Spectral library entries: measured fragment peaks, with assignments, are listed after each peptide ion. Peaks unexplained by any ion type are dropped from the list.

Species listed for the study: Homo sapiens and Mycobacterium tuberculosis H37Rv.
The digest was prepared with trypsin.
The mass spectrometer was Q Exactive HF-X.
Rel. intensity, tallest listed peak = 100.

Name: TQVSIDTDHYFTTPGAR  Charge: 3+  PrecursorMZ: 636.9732
101.071 18 imm(Q)
110.071 67 imm(H)
120.081 26 imm(F)
136.075 40 imm(Y)
175.118 29 y1
230.113 100 b2
400.229 28 y4
501.277 17 y5
525.262 19 y9++
602.325 22 y6
690.810 21 y12++
747.351 23 y13++
749.391 49 y7
790.867 47 y14++
840.401 71 y15++
912.455 42 y8
1049.511 15 y9
Estimated probability: 99%

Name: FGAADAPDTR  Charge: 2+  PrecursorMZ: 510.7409
101.072 7 GA-CO internal
112.087 4 imm(R-NH3)
115.087 6 AA-CO internal
120.081 100 imm(F)
129.066 7 GA internal
143.081 3 AA internal
158.093 3 y1-NH3
169.097 4 AP internal
175.119 21 y1
177.102 10 a2
200.104 4 GAA internal
205.097 43 b2
258.109 5 AAD internal
276.135 22 b3
276.167 44 y2
471.219 3 y4-NH3
488.246 10 y4
559.283 30 y5
674.313 17 y6
745.343 17 y7
816.386 11 y8
873.410 15 y9
Estimated probability: 99%